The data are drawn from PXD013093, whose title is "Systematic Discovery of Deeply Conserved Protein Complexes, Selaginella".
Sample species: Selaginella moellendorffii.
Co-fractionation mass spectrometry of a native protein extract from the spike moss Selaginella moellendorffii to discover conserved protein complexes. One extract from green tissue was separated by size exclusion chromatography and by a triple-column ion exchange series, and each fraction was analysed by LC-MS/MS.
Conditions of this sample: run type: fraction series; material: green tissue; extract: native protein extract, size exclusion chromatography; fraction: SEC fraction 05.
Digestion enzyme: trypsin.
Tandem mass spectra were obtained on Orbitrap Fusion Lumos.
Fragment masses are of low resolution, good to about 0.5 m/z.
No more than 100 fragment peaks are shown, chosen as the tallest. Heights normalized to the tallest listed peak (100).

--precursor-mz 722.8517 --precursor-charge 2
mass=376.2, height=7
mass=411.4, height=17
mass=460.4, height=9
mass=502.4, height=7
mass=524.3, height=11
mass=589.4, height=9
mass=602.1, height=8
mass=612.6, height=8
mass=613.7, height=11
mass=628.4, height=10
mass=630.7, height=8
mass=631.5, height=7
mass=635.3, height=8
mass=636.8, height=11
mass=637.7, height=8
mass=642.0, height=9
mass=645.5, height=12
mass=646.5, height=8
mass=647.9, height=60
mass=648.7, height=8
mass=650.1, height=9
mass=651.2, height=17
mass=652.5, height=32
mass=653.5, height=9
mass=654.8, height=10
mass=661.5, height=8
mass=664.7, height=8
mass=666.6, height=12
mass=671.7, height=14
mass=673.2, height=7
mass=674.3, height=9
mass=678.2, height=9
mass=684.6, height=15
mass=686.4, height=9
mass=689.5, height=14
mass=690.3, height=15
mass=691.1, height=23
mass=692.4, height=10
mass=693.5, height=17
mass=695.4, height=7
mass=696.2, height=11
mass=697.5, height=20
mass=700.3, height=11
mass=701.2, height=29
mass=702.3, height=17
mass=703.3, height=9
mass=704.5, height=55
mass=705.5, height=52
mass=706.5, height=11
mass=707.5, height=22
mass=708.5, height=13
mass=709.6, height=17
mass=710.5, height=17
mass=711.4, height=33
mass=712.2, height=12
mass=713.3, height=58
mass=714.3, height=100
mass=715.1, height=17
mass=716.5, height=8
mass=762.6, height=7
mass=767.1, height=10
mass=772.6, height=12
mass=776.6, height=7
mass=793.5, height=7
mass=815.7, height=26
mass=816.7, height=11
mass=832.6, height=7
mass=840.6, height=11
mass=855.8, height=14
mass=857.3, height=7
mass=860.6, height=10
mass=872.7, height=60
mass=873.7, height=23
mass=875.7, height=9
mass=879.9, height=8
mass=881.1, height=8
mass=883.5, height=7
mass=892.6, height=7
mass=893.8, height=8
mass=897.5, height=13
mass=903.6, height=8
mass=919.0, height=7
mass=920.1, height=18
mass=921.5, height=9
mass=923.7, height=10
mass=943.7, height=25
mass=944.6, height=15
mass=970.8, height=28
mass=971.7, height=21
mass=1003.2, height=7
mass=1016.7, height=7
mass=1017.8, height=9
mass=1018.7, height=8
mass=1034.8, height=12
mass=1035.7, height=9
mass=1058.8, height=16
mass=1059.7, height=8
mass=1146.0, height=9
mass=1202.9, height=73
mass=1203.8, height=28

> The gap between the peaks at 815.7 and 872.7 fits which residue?
The step is 57.0; glycine (G) has residue mass 57.0 and matches it.

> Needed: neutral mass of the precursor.
Using (m/z − 1.00728) × 2, the mass is 1443.689 Da.

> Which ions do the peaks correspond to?
y3 = 411.4, y4 = 524.3, y6 = 652.5, y7 = 815.7, y8 = 872.7, y9 = 943.7, y10 = 1058.8, y12 = 1202.9, y12^2 = 602.1, y13^2 = 666.6, b5 = 502.4, b8 = 793.5, b10 = 921.5, b9-H2O = 832.6, b10-H2O = 903.6, b11-H2O = 1016.7, prec-H2O^2 = 714.3, y6+i = 653.5, y7+i = 816.7, y8+i = 873.7, y9+i = 944.6, y10+i = 1059.7, y12+i = 1203.8

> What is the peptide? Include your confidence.
LEGSDAGYGAIYTK, firm, 99%